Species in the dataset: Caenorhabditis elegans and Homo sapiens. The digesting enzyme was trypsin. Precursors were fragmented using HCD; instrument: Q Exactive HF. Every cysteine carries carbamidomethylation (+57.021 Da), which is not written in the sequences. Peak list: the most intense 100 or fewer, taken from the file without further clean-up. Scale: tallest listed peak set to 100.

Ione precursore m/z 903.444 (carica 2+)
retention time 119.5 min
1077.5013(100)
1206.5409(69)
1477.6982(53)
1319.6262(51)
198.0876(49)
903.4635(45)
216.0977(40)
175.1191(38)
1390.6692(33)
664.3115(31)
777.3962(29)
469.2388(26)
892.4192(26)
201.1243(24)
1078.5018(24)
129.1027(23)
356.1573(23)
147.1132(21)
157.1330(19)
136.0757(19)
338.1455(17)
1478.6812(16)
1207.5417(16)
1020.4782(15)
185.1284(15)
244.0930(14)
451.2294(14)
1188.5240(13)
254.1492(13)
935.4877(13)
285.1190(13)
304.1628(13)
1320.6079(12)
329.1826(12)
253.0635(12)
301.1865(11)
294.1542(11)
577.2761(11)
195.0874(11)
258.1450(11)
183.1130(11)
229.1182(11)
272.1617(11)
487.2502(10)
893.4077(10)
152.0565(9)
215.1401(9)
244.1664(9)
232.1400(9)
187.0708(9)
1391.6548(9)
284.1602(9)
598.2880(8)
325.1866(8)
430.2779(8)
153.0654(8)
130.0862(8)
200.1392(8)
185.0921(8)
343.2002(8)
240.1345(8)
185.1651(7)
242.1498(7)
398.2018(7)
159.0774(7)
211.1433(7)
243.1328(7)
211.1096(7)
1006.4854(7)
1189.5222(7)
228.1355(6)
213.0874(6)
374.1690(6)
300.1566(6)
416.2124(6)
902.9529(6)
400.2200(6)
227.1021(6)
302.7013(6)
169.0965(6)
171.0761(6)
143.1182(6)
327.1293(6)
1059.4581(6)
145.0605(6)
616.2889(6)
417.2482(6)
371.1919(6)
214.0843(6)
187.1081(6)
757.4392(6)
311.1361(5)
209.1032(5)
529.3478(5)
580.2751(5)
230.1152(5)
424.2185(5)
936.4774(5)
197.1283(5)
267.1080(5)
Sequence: GSALSALEGQDISCIER, 0.99
Formula: C73H124N22O29S
Matched intensity: 61%
Backbone bonds with an ion: 15 of 16
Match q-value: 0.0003
Precursor neutral mass: 1804.873 Da
Residues the ladder does not order: G1-S2
Peak labels: b2 145.0605; internal AL-CO 157.1330; internal SA 159.0774; y1 175.1191; internal LS-H2O 183.1130; internal AL 185.1284; internal EG 187.0708; b3-H2O 198.0876; internal LS 201.1243; internal LE-CO 215.1401; b3 216.0977; internal DI 229.1182; internal LE 243.1328; internal QD 244.0930; internal SAL-H2O 254.1492; internal SAL 272.1617; internal LEG 300.1566; a4 301.1865; y2 304.1628; b4 329.1826; internal ALSA 343.2002; internal ALEG 371.1919; b5-H2O 398.2018; y3-NH3 400.2200; b5 416.2124; y3 417.2482; b6-H2O 469.2388; b6 487.2502; y4 577.2761; y5 664.3115; y6 777.3962; y7 892.4192; y8 1020.4782; y9 1077.5013; y9 13C 1078.5018; y10-H2O 1188.5240; y10-H2O 13C 1189.5222; y10 1206.5409; y10 13C 1207.5417; y11 1319.6262; y12 1390.6692; y13 1477.6982